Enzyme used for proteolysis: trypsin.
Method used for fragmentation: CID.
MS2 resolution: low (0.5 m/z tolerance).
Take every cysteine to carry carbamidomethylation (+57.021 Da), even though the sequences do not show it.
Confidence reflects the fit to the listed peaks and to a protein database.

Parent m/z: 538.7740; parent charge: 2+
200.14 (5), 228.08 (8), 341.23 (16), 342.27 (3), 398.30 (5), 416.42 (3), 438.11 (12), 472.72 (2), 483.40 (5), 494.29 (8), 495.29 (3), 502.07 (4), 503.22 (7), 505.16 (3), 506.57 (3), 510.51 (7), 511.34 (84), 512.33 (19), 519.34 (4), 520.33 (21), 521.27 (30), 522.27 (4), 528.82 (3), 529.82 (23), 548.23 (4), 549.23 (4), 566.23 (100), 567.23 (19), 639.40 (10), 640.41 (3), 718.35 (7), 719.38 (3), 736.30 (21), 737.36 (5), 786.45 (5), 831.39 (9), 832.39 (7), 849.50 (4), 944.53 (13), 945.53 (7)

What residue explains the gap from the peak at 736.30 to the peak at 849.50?
The distance between the peaks is 113.20, which fits the residue mass of leucine or isoleucine (L/I), 113.08.

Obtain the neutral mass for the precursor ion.
Computed: 1075.533 Da. Method: (m/z − 1.00728) × 2.

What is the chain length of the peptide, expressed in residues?
Peptide length = 10 residues.

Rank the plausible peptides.
1) NIIGLQM(+15.99)GTN	very strong, 99%

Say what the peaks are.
[(566.23, "y5"), (511.34, "b5"), (529.82, "parent-18(2+)"), (736.30, "y7"), (567.23, "y5 13C"), (512.33, "b5 13C"), (341.23, "b3"), (944.53, "b9"), (438.11, "y4"), (639.40, "b6"), (831.39, "y8-18"), (494.29, "b5-17"), (228.08, "b2"), (718.35, "y7-18"), (737.36, "y7 13C"), (786.45, "b7"), (483.40, "a5"), (398.30, "b4"), (200.14, "a2"), (549.23, "y5-17"), (548.23, "y5-18"), (849.50, "y8"), (495.29, "b5-17 13C"), (640.41, "b6 13C")]

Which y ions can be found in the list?
y4, y5, y7 and y8.

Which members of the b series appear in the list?
b2, b3, b4, b5, b6, b7 and b9.

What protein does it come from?
Calponin-1 (CNN1, P51911), residues 162 to 171.

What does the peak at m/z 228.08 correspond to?
The peak at m/z 228.08 is the ion b2, which here means the first 2 residues (NI), charge 1+.